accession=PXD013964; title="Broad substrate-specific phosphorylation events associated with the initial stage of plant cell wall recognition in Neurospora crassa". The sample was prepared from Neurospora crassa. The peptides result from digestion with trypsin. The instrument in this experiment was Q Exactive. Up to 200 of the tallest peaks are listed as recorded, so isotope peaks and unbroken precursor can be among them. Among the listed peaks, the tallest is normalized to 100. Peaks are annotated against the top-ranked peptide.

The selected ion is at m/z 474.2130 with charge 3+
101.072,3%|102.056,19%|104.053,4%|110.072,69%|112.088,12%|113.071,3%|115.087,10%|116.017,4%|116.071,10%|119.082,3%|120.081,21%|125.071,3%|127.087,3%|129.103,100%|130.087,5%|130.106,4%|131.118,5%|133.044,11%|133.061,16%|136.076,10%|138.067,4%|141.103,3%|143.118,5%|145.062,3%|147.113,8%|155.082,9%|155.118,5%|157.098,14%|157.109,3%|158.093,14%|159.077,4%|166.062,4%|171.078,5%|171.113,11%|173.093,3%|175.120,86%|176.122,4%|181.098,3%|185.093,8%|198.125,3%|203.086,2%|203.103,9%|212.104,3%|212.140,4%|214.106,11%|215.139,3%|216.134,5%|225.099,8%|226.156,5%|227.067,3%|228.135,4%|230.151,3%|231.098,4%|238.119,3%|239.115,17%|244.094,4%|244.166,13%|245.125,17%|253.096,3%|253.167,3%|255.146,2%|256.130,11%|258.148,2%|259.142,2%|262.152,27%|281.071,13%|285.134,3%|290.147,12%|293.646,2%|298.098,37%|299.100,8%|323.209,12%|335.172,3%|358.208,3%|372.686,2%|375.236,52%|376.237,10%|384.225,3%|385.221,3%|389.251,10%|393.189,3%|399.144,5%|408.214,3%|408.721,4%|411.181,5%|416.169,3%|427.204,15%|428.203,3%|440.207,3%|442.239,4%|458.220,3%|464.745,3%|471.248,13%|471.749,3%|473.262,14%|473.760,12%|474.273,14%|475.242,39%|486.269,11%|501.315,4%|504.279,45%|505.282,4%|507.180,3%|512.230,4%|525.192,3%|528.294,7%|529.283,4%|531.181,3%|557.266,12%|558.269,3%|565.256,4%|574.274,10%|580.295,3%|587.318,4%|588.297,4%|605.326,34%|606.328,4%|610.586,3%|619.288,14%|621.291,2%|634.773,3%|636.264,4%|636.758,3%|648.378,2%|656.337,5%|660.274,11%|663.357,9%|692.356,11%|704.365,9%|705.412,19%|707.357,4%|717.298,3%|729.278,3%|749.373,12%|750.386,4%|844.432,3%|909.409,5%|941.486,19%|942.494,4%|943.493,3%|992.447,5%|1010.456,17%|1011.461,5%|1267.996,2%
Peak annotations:
y1 175.120
y2 262.152
y3 375.236
y4 504.279
y5 605.326
y6 692.356
y7 749.373
y8 909.409
y9 1010.456
b3 411.181
b4 512.230
b6 729.278
y1-H2O 157.109
y1-NH3 158.093
y2-NH3 245.125
y3-NH3 358.208
y4-H2O 486.269
y5-H2O 587.318
y5-NH3 588.297
y9-H2O 992.447
y10-H2O 2+ 565.256
C(+57.02)HT internal 399.144
imm E 102.056
imm H 110.072
imm R-NH3 112.088
imm C(cam) 133.044
y1 isotope 176.122
y3 isotope 376.237
y4 isotope 505.282
y5 isotope 606.328
y9 isotope 1011.461
Call: IC(+57.02)HTC(+57.02)GSTELSR
Estimated probability: 0.99
Modified residues: carbamidomethylation on C2 and carbamidomethylation on C5; Elemental formula: C55H93N19O21S2; Monoisotopic mass: 1419.6235 Da; Precursor mass error: -4.4 ppm; Bond coverage: 9 of 11; Species: Neurospora crassa; Measured neutral mass: 1419.617 Da; Order not shown by the fragments: I1-H3